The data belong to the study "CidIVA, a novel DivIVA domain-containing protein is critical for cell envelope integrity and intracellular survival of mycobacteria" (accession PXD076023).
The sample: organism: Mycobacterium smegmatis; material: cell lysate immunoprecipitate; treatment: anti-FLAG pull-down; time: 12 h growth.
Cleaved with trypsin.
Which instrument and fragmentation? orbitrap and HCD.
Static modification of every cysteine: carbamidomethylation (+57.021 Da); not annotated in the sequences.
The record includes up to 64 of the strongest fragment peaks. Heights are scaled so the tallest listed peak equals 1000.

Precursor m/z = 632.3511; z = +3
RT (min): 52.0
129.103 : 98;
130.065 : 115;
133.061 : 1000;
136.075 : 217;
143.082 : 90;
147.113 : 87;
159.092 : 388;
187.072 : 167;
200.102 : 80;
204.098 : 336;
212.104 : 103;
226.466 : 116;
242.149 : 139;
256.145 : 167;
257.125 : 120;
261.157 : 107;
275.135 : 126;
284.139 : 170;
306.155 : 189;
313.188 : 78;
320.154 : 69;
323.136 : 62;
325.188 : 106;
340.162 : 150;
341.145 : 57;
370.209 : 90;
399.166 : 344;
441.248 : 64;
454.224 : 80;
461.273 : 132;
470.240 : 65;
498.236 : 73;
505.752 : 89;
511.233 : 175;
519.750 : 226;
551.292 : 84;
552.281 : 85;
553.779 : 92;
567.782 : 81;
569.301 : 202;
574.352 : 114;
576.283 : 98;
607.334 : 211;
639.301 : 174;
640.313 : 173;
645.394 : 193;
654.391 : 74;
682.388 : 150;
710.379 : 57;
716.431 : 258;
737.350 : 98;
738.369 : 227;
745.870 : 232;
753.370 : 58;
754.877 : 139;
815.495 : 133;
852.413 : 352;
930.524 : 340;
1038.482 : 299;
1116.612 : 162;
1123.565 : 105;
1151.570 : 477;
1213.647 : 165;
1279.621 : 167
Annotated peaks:
147.113: y1 +K
261.157: y2 +N
461.273: y4 +SI
574.352: y5 +L
645.394: y6 +A
716.431: y7 +A
815.495: y8 +V
930.524: y9 +D
1116.612: y10 +W
1213.647: y11 +P
607.334: y11++
200.102: b2 +QA
370.209: b4 +AV
441.248: b5 +A
569.301: b7 +AG
682.388: b8 +I
129.103: y1-H2O
551.292: b7-H2O
552.281: b7-NH3
654.391: a8
242.149: internal AAV
313.188: internal AAVA
399.166: internal PWD
498.236: internal PWDV
640.313: internal PWDVAA
159.092: imm W
Top candidate: QAAVAAGIPWDVAALSINK
Chance of being right: 99%
Modified residues: none
Elemental formula: C86H139N23O25
Monoisotopic mass: 1894.0312 Da
Precursor mass error: +0.1 ppm
Share of listed intensity explained: 38%
Bonds covered: 14 of 18
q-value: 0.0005
Order taken from the database: Q1-A2, A3-V4, A6-G7, S16-I17